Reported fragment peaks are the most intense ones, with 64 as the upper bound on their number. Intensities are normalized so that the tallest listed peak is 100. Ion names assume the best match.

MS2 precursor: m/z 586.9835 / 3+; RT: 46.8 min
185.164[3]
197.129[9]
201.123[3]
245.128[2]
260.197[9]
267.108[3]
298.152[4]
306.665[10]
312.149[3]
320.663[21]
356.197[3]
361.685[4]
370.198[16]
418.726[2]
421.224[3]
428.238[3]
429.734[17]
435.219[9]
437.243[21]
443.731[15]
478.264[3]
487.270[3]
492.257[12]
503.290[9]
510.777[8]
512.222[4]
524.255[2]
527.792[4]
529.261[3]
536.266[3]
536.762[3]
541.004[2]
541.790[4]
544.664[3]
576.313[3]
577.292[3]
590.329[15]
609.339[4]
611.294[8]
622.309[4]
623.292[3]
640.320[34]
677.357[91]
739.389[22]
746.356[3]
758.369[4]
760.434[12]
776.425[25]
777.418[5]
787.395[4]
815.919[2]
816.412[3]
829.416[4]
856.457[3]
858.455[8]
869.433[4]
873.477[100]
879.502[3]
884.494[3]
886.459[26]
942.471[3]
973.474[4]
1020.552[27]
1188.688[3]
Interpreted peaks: 503.290 is y4; 590.329 is y5; 677.357 is y6; 776.425 is y7; 873.477 is y8; 437.243 is y8^2; 1020.552 is y9; 510.777 is y9^2; 815.919 is y14^2; 640.320 is b5; 320.663 is b5^2; 739.389 is b6; 370.198 is b6^2; 886.459 is b7; 443.731 is b7^2; 492.257 is b8^2; 541.790 is b9^2; 856.457 is y8-17; 428.238 is y8-18^2; 622.309 is b5-18; 623.292 is b5-17; 312.149 is b5-17^2; 361.685 is b6-17^2; 869.433 is b7-17; 435.219 is b7-17^2; 197.129 is internal PV; 201.123 is internal SI; 245.128 is internal FP; 512.222 is internal STWH
Possible sequences:
1) KSTWHVFPVSSSIQR 99%
Modifications: none; Precursor error: +4.2 ppm; Protein match: Inhibin beta A chain (INHBA, P08476); Stretches of unproven order: S2-H5, S12-R15

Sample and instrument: Sample: Homo sapiens. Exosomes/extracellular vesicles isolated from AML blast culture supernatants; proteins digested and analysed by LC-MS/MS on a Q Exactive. Cleaved with trypsin. How were the ions fragmented? By HCD.